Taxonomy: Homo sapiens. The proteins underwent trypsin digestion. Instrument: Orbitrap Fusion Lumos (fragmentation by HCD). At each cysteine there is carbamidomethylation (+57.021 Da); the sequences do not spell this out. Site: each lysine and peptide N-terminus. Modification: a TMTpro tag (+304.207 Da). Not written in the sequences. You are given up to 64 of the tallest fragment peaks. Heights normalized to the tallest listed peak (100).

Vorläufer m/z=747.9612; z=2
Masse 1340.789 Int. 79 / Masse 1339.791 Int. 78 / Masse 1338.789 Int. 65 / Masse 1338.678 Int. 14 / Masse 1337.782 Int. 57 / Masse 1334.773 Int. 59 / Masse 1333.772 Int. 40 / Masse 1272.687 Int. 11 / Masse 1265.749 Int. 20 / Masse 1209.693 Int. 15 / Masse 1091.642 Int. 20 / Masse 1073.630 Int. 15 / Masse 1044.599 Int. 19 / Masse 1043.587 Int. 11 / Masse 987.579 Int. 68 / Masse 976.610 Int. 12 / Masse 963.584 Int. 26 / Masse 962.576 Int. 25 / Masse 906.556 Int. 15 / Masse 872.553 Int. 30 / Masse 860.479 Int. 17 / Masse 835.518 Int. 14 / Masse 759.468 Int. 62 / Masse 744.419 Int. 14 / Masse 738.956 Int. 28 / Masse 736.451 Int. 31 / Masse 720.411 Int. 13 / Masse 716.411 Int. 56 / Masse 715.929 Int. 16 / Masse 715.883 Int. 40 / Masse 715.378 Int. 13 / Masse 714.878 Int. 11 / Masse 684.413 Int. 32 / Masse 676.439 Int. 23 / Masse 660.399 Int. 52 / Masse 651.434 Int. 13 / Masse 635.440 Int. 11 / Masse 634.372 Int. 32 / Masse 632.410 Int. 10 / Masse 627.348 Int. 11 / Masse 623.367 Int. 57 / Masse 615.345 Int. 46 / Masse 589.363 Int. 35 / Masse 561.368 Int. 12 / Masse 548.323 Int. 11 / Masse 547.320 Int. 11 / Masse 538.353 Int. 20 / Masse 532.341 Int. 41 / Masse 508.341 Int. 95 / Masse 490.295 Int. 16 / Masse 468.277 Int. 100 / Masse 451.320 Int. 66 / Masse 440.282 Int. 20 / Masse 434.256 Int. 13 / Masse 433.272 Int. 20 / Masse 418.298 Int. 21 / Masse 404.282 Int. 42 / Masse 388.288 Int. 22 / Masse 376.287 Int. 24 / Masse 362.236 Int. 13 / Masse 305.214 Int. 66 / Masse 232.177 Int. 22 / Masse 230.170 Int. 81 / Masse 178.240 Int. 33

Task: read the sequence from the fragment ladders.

Neutral mass 1493.908 Da (precursor m/z 747.9612, 2+).

Stepping through the y ions from the C-terminus, beginning from water plus a proton (19.018):
y1 451.320: +432.302 = K(+304.21)
y2 508.341: +57.021 = G
y3 623.367: +115.026 = possibly D
y4 736.451: +113.084 = L/I
y5 835.518: +99.067 = V
y6 906.556: +71.038 = A
What is left from the last y ion to MH+: 588.36 = a gap that may be Q + R, after taking off the terminal +304.21 (this step gives no order)

Starting from a proton (1.007), the b series reads from the N-terminus:
b1 362.236: +361.229 = G with the terminal +304.21
b2 433.272: +71.036 = A
b3 490.295: +57.023 = G
b4 589.363: +99.068 = V
b5 660.399: +71.036 = A
b6 759.468: +99.069 = V
b7 872.553: +113.085 = L/I
b8 987.579: +115.026 = possibly D
b9 1044.599: +57.020 = G
Gap from the last b ion to MH+ - H2O: 432.31 = K(+304.21)

Sequence with mass gaps: GAGVAVL{115.026}GK. Read L as L or I.

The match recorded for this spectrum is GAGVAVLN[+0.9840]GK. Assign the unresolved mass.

115.026 = N[+0.9840] (calculated 115.027)
Its calculated mass is 1493.906 Da, and the precursor gives 1493.908.

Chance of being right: 99%
Explained peaks: 508.341 y2, 987.579 b8, 305.214 cleaved tag, 451.320 y1, 759.468 b6, 623.367 y3, 660.399 b5, 589.363 b4, 736.451 y4, 872.553 b7, 738.956 precursor-H2O++, 433.272 b2, 1044.599 b9, 490.295 b3, 906.556 y6, 835.518 y5, 362.236 b1, 561.368 a4